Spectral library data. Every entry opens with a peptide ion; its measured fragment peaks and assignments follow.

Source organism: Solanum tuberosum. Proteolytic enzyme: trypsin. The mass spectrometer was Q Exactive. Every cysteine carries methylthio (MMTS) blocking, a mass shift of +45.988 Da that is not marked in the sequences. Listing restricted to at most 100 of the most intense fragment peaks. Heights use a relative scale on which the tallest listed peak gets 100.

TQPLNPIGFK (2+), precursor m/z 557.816
101.07 | 9%
102.05 | 3%
104.05 | 1%
110.07 | 7%
115.08 | 2%
119.08 | 100%
129.10 | 20%
130.08 | 5%
132.10 | 2%
136.08 | 4%
140.07 | 3%
141.08 | 3%
143.11 | 2%
145.07 | 1%
147.11 | 10% (y1)
150.06 | 2%
155.09 | 1%
156.08 | 4%
157.12 | 3%
159.09 | 3%
167.08 | 1%
168.07 | 2%
169.11 | 8%
173.10 | 4%
175.11 | 5%
177.10 | 1%
178.05 | 8%
181.09 | 1%
183.15 | 23%
185.13 | 6%
186.09 | 5%
187.12 | 2%
195.08 | 36%
197.13 | 7%
199.17 | 5%
200.12 | 2%
201.12 | 2%
202.12 | 7% (a2)
211.14 | 16%
212.10 | 10% (b2-H2O)
213.11 | 5%
214.12 | 2%
215.14 | 2%
221.12 | 2%
226.12 | 1%
227.16 | 4%
228.14 | 3%
230.11 | 46% (b2)
235.13 | 2%
242.16 | 1%
243.12 | 2%
249.12 | 2%
251.11 | 1%
263.14 | 2%
268.17 | 4% (int. PIG)
272.17 | 3%
274.19 | 1%
294.18 | 4% (y2)
297.19 | 3%
303.18 | 1%
307.18 | 2%
308.16 | 2%
313.19 | 2%
325.19 | 26% (int. PLN)
329.18 | 1%
341.20 | 1%
346.18 | 4%
351.20 | 15% (y3)
353.17 | 1%
355.23 | 1%
365.18 | 2%
382.21 | 3% (int. NPIG)
387.24 | 5%
405.21 | 2%
415.23 | 5% (int. PIGF)
422.24 | 9% (b4-H2O)
433.24 | 2%
440.28 | 1%
443.27 | 5% (y8++)
464.29 | 3% (y4)
507.33 | 5%
512.25 | 1%
515.24 | 2%
518.30 | 2%
529.28 | 1%
535.33 | 4% (int. PLNPI)
543.33 | 2%
561.34 | 45% (y5)
575.32 | 3%
592.34 | 3% (int. PLNPIG)
657.37 | 2%
658.35 | 5% (y6-NH3)
675.38 | 21% (y6)
711.41 | 1%
722.38 | 3%
739.42 | 4%
755.40 | 1%
788.47 | 9% (y7)
867.50 | 2%
885.52 | 67% (y8)
Assignment confidence: 99%

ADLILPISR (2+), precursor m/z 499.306
101.07 | 2%
102.06 | 3%
110.07 | 10%
112.09 | 3% (Imm-R-NH3)
115.09 | 7%
116.07 | 1%
120.08 | 13%
127.09 | 4%
129.10 | 12%
130.07 | 4%
132.10 | 2%
136.07 | 6%
141.07 | 12%
143.09 | 6%
147.11 | 4%
152.06 | 4%
155.09 | 4%
157.11 | 5%
158.09 | 2%
159.08 | 10%
166.08 | 1%
169.11 | 1%
171.11 | 1%
173.12 | 5%
175.12 | 21% (y1)
183.15 | 15%
185.16 | 9%
187.08 | 20%
197.13 | 1%
199.18 | 42% (int. LI-CO)
200.16 | 2%
201.12 | 7% (int. IS)
202.12 | 2%
211.14 | 12% (int. LP)
213.15 | 3%
214.12 | 3%
215.14 | 2%
226.13 | 1%
227.18 | 31% (int. LI)
228.16 | 2%
229.13 | 7%
240.13 | 1%
243.13 | 3%
245.13 | 5% (y2-NH3)
252.11 | 1%
254.15 | 8%
258.14 | 1%
259.09 | 1%
262.15 | 6%
263.14 | 4%
267.12 | 2%
270.18 | 1%
271.16 | 2%
272.16 | 8% (a3)
280.15 | 1%
282.15 | 1% (b3-H2O)
285.13 | 4%
295.23 | 1%
298.18 | 3%
300.16 | 58% (b3)
315.20 | 2%
324.22 | 4%
340.26 | 3%
342.20 | 3% (int. DLI)
358.21 | 2% (y3-NH3)
367.23 | 11%
368.22 | 4%
372.20 | 2%
375.23 | 4% (y3)
385.25 | 10% (a4)
395.23 | 1% (b4-H2O)
399.18 | 4%
412.26 | 2%
413.24 | 8% (b4)
437.25 | 1%
454.28 | 3% (y4-H2O)
455.26 | 12% (y4-NH3)
472.29 | 100% (y4)
525.34 | 1%
556.32 | 14%
567.36 | 3% (y5-H2O)
568.35 | 5% (y5-NH3)
585.37 | 92% (y5)
655.39 | 12%
698.45 | 41% (y6)
768.47 | 15%
811.54 | 10% (y7)
926.57 | 1% (y8)
Assignment confidence: 99%

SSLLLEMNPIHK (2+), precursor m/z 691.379
101.08 | 6%
102.06 | 11% (Imm-E)
104.05 | 7% (Imm-M)
110.07 | 38% (Imm-H)
115.08 | 4%
116.07 | 8%
120.08 | 21%
129.10 | 37%
130.08 | 14%
136.08 | 38%
143.10 | 9%
145.08 | 5%
147.10 | 29%
155.09 | 5%
156.08 | 16%
157.09 | 10%
159.09 | 4%
169.11 | 5%
171.10 | 9%
172.08 | 7%
173.11 | 22%
175.10 | 30%
181.09 | 8%
183.14 | 15%
185.16 | 29%
187.12 | 10%
197.13 | 4%
199.16 | 32%
201.12 | 14%
211.14 | 6%
213.14 | 16%
215.13 | 8%
217.12 | 10%
223.12 | 6%
225.13 | 4%
226.12 | 8%
227.16 | 23%
229.12 | 7%
232.14 | 5%
233.11 | 7%
240.12 | 5%
242.15 | 6%
243.13 | 18%
244.13 | 5%
245.12 | 7%
246.10 | 5%
249.11 | 4%
251.11 | 9%
258.15 | 5%
260.16 | 3% (a3)
261.13 | 5%
266.16 | 24% (y2-H2O)
270.15 | 100% (b3-H2O)
272.17 | 10%
284.17 | 44% (y2)
288.16 | 59% (b3)
296.19 | 4%
298.15 | 6%
300.17 | 4%
312.17 | 6%
314.20 | 5%
316.11 | 4%
325.19 | 7% (int. NPI)
342.20 | 4%
344.16 | 4%
348.20 | 8% (int. PIH)
356.21 | 9%
357.13 | 4%
362.17 | 4%
365.20 | 5%
373.23 | 12%
375.14 | 4%
383.22 | 10%
401.24 | 20% (b4)
469.30 | 4%
476.29 | 4% (y4-H2O)
486.31 | 4%
488.22 | 5%
494.31 | 38% (y4)
502.29 | 8%
585.27 | 5%
605.26 | 6%
608.35 | 12% (y5)
615.38 | 5%
698.35 | 3%
722.32 | 5%
734.30 | 4%
739.39 | 20% (y6)
800.46 | 6%
835.41 | 6%
847.39 | 4%
850.42 | 9% (y7-H2O)
853.43 | 3%
868.43 | 33% (y7)
915.49 | 7%
963.50 | 4% (y8-H2O)
981.52 | 39% (y8)
997.49 | 7%
1094.60 | 14% (y9)
1172.63 | 12%
Assignment confidence: 99%

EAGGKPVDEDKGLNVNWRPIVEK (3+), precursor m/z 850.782
101.09 | 2%
102.06 | 4%
110.07 | 2%
120.08 | 2%
129.10 | 100% (y1-H2O)
130.08 | 5%
133.06 | 4%
136.08 | 3%
141.10 | 2%
147.11 | 11% (y1)
155.08 | 3%
157.10 | 2%
159.09 | 1% (Imm-W)
169.13 | 7%
173.10 | 7%
175.12 | 2%
183.10 | 10%
185.11 | 2%
186.12 | 22%
197.13 | 4%
199.09 | 2%
201.10 | 4%
211.14 | 3%
212.11 | 5%
215.13 | 1%
225.13 | 2%
226.14 | 8%
240.12 | 5%
243.15 | 14% (int. GGK)
244.13 | 3%
258.14 | 8%
269.13 | 3%
276.16 | 5% (y2)
296.13 | 3%
297.12 | 2% (b4-H2O)
307.13 | 2%
312.15 | 4%
314.17 | 3%
315.14 | 4%
375.22 | 4% (y3)
407.20 | 2%
425.21 | 6% (b5-H2O)
439.26 | 2%
441.20 | 3% (int. PVDE)
443.23 | 4% (b5)
512.25 | 3%
556.23 | 6% (int. PVDED)
583.28 | 2% (b12-H2O++)
585.36 | 6% (y5)
592.29 | 2% (b12++)
621.34 | 2% (b7-H2O)
639.33 | 2%
684.32 | 4% (int. PVDEDK)
703.39 | 3%
712.91 | 3% (y12++)
723.35 | 1%
724.33 | 4%
736.36 | 2% (b8-H2O)
741.42 | 6%
746.37 | 2% (b15-H2O++)
754.37 | 3% (b8)
759.07 | 1%
776.95 | 7% (y13++)
784.09 | 4% (y21+++)
796.07 | 1%
802.08 | 3%
808.09 | 5%
826.43 | 1%
834.47 | 3% (y14++)
838.44 | 4%
844.78 | 19% (precursor-H2O+++)
852.44 | 2%
854.43 | 3%
867.46 | 2%
889.98 | 1% (y15-H2O++)
898.99 | 5% (y15++)
916.99 | 3%
927.54 | 4% (y7)
952.97 | 4%
956.50 | 5% (y16++)
968.47 | 1%
981.51 | 4%
990.51 | 3%
998.44 | 2% (b10)
1006.54 | 2%
1041.58 | 9% (y8)
1045.06 | 2%
1046.05 | 9% (y18-NH3++)
1054.56 | 46% (y18++)
1065.55 | 4%
1067.54 | 1%
1080.50 | 2%
1138.09 | 2% (b21++)
1140.65 | 4% (y9)
1175.63 | 2% (y21++)
1193.62 | 2% (b22-H2O++)
1202.62 | 2% (b22++)
1254.70 | 6% (y10)
1367.79 | 2% (y11)
1424.80 | 6% (y12)
Assignment confidence: 99%